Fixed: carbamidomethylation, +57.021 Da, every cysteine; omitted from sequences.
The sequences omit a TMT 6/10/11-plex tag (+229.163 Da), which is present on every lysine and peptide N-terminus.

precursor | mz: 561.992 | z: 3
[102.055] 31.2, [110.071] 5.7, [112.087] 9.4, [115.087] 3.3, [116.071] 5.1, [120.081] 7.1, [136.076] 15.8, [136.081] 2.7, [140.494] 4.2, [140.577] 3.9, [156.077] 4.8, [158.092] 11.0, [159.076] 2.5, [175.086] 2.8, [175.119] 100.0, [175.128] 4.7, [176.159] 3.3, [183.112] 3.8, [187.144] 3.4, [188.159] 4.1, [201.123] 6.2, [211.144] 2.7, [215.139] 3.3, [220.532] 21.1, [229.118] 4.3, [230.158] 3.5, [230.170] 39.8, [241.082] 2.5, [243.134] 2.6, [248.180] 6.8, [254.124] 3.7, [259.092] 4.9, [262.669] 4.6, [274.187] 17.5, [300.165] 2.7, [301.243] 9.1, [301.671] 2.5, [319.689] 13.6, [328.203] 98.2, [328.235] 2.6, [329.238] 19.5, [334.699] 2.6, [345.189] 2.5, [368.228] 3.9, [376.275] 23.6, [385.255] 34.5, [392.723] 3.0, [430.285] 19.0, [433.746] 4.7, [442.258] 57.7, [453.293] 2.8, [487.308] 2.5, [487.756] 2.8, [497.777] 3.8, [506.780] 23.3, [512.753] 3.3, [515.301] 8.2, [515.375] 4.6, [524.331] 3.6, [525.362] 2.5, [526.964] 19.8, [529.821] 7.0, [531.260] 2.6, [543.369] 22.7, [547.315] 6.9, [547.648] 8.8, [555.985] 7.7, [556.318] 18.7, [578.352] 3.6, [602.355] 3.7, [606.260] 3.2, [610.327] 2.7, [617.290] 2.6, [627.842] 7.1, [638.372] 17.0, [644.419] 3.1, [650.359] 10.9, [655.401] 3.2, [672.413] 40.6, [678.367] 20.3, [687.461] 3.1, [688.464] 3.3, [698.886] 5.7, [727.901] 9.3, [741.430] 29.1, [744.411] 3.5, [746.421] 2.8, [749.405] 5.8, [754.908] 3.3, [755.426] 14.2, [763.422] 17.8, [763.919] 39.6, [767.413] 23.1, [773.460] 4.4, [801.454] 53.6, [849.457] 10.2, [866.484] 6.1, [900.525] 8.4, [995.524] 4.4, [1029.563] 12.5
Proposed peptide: VTLEEVENRPLR
Probability correct: 0.99
Modified residues: only the fixed ones | Theoretical neutral mass: 1682.9518 Da | Bonds covered: 10 of 11
Ions assigned:
175.119,y1
328.203,y5^2
442.258,y7^2
801.454,b5
672.413,b4
230.170,whole tag
385.255,y3
102.055,immonium E
506.780,y8^2
767.413,y6-NH3
543.369,b3
678.367,y11^2
329.238,b1
430.285,b2
556.318,prec-NH3^3
638.372,y5-NH3
755.426,b11^2
319.689,y5-NH3^2
1029.563,b7
158.092,y1-NH3
650.359,b9^2
112.087,immonium R-NH3
301.243,a1
900.525,b6
555.985,prec-H2O^3
627.842,y10^2
201.123,int. EV-CO
866.484,y7-NH3
698.886,b10^2
259.092,int. EE
433.746,y7-NH3^2
515.375,a3
262.669,y4-NH3^2
995.524,y8-NH3
773.460,a5
229.118,int. EV
368.228,y3-NH3
497.777,y8-H2O^2
524.331,y4-NH3
187.144,int. TL-CO
215.139,int. TL
655.401,y5
644.419,a4
392.723,y6^2
746.421,b11-H2O^2
211.144,int. PL
243.134,int. LE
241.082,int. EE-H2O
525.362,b3-H2O

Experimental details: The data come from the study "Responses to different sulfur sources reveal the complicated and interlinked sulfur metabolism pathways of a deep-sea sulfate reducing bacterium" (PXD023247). Origin (species): Oceanidesulfovibrio marinus. Conditions of this sample: run type: fraction series; strain: CS1; material: cells. Proteins were proteolysed with trypsin. Mass spectrometer: Q Exactive Plus. Fragmentation method: HCD.